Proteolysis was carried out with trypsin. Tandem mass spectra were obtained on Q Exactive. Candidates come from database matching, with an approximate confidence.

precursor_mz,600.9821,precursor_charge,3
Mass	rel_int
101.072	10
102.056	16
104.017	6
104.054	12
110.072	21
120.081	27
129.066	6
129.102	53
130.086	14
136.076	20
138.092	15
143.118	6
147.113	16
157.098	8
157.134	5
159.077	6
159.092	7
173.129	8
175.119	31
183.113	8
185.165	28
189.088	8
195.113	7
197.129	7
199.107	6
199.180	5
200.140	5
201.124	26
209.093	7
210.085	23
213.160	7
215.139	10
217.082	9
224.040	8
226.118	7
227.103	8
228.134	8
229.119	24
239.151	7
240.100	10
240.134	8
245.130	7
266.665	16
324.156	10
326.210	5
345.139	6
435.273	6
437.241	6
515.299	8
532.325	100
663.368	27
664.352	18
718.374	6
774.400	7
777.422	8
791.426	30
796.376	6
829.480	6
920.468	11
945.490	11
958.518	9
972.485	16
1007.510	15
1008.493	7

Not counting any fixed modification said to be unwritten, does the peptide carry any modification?
No modifications to list.

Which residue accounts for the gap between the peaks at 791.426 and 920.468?
The two peaks differ by 129.042; this matches glutamate (E), residue mass 129.043.

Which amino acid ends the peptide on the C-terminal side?
Residue: arginine (R).

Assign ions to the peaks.
101.07 → a1
102.06 → immonium E
104.05 → immonium M
120.08 → b2-H2O²⁺
175.12 → y1
228.13 → b4²⁺
239.15 → b2-H2O
240.13 → b2-NH3
266.67 → y4²⁺
324.16 → internal PPE
345.14 → internal SEQ
435.27 → y3
437.24 → internal PPEL
515.30 → y4-NH3
532.33 → y4
663.37 → y5
774.40 → y6-NH3
777.42 → b7-NH3
791.43 → y6
920.47 → y7
1007.51 → y8

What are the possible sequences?
QKTPPELSEQMPFIR (high, 99%)

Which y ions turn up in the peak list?
y1, y3, y4, y5, y6, y7 and y8.